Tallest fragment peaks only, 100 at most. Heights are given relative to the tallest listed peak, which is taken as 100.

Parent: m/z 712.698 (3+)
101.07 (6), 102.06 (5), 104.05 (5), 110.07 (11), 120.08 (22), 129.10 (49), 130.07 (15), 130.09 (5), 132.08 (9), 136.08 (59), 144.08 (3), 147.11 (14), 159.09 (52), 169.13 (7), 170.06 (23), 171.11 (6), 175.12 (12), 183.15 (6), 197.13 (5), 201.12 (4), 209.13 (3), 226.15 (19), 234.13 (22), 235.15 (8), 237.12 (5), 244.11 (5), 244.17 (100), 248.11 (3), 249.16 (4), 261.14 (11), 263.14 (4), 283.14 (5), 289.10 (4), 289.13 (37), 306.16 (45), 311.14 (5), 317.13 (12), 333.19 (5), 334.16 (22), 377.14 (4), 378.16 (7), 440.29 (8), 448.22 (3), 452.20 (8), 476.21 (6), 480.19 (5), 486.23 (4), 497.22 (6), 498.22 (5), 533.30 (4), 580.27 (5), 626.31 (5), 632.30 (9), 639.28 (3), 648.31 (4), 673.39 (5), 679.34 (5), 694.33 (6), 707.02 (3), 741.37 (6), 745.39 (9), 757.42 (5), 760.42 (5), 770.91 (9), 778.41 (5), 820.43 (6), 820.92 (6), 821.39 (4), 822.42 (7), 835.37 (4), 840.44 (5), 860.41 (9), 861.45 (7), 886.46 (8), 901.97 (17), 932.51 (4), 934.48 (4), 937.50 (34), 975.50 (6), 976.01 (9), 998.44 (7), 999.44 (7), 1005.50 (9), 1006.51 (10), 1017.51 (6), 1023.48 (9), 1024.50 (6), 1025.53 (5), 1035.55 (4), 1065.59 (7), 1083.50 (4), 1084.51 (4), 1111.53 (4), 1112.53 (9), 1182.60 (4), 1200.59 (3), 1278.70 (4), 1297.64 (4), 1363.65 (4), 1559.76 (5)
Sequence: WFYVDFGGVKPVGS(fo)EPVPK
P(correct): 85%
Modifications: formylation on S14 | Formula: C104H146N22O27 | Theoretical neutral mass: 2135.0728 Da | Bond coverage: 12 of 18 | Source protein: Electrogenic aspartate/glutamate antiporter SLC25A13, mitochondrial (Slc25a13, Q9QXX4) | Residues: 607-625 | Protein's organism: Mus musculus | Precursor neutral mass: 2135.072 Da
Fragment assignments: 147.11: y1, 244.17: y2, 440.29: y4, 741.37: y7, 840.44: y8, 937.50: y9, 1065.59: y10, 533.30: y10++, 1278.70: y13, 770.91: y15++, 820.43: y16++, 901.97: y17++, 975.50: y18++, 334.16: b2, 497.22: b3, 129.10: y1-H2O, 130.09: y1-NH3, 226.15: y2-H2O, 306.16: a2, 707.02: p-NH3+++, 169.13: internal PV-CO, 197.13: internal PV, 235.15: internal YV-CO, 263.14: internal YV, 283.14: internal FY-CO, 311.14: internal FY, 378.16: internal YVD, 498.22: internal PVGS(fo)E, 102.06: E immonium, 120.08: F immonium, 136.08: Y immonium, 159.09: W immonium, 976.01: y18++ 13C

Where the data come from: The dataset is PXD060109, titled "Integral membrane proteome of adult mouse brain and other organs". Taxon: Mus musculus. Conditions of this sample: genotype: wild type; material: heart; extract: integral membrane fraction (carbonate-extracted); time: adult. enzyme=trypsin.